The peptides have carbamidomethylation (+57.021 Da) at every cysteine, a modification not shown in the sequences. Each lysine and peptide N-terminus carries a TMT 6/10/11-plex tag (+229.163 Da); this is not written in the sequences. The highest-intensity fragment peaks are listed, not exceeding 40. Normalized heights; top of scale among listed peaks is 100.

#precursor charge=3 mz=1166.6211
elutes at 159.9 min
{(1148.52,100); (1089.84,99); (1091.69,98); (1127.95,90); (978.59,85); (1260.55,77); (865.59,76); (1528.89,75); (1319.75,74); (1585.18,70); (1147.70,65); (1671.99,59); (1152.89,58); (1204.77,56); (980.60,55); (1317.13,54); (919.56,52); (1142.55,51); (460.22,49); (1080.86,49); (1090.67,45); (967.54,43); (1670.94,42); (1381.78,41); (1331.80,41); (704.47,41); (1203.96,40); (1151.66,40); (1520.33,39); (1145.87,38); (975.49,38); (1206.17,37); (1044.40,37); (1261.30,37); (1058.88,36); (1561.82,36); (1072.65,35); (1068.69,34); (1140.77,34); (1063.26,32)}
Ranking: {"VIFFELILDNMGEQAQEQEDWKK": "99%"}
Modifications: only the fixed ones; Error: -3.0 ppm; Share of listed intensity explained: 45%; Protein match: Transmembrane emp24 domain-containing protein 5 (TMED5, Q9Y3A6); Position in protein: 119-141; Organism: Homo sapiens; Order not shown by the fragments: N10-M11, G12-A15, Q16-D20, W21-K22
Ion assignments:
- 1091.69: b7
- 978.59: b6
- 1260.55: y17^2
- 865.59: b5
- 1528.89: y21^2
- 1319.75: b9
- 1585.18: y22^2
- 1147.70: y15^2
- 1204.77: b8
- 1317.13: y18^2
- 919.56: y3
- 967.54: y12^2
- 1381.78: y19^2
- 1203.96: y16^2
- 975.49: b15^2
- 1561.82: b22^2

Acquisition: The biological material was derived from Homo sapiens. Digestion enzyme: trypsin. Instrument: Orbitrap Fusion Lumos (fragmentation by CID). Fragments were measured at unit resolution, so match them within 0.5 m/z.